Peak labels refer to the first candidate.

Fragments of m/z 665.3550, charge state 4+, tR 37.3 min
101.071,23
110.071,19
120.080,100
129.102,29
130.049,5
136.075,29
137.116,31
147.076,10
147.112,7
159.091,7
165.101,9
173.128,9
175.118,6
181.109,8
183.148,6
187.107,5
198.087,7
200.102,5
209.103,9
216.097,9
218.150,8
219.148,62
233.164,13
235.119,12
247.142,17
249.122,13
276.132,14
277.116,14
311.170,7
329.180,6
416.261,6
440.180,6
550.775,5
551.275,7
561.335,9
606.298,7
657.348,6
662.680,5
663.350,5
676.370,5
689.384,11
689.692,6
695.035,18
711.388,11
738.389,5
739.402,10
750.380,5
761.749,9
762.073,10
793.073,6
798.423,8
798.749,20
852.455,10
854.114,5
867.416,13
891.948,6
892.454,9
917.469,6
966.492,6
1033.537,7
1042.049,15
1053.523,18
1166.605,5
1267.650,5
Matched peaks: {"101.07": "immonium Q", "110.07": "immonium H", "120.08": "immonium F", "129.10": "y1-H2O", "136.08": "immonium Y", "147.11": "y1", "198.09": "int(QS-H2O)", "216.10": "int(QS)", "218.15": "y2", "219.15": "a2", "235.12": "int(PH)", "247.14": "b2", "276.13": "int(FQ)", "311.17": "int(QSL-H2O)", "329.18": "int(QSL)", "561.34": "y5", "606.30": "int(PHENK)", "662.68": "y17³⁺", "689.38": "y6", "695.04": "y18³⁺", "739.40": "y13²⁺", "761.75": "y20³⁺", "852.46": "y7", "966.49": "y8", "1033.54": "y18-NH3²⁺", "1042.05": "y18²⁺", "1053.52": "y9", "1166.61": "y10", "1267.65": "y11"}
Top candidate: VFQSLPHENKPLTLSNYQTNKAK as its M+1 isotope (prob. 90%)
PTMs: none
Theoretical neutral mass: 2656.3973 Da
Measured neutral mass: 2657.391 Da (M+1 peak)

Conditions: Sample species: Homo sapiens. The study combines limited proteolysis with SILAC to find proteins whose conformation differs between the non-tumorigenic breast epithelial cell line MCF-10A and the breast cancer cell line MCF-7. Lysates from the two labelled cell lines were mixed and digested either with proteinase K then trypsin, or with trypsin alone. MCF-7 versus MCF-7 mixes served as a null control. Sample details: material: cell lysate; method: SILAC, Q Exactive; silac pair: MCF-10A vs MCF-7. The sample was digested using trypsin. Precursors were fragmented using HCD.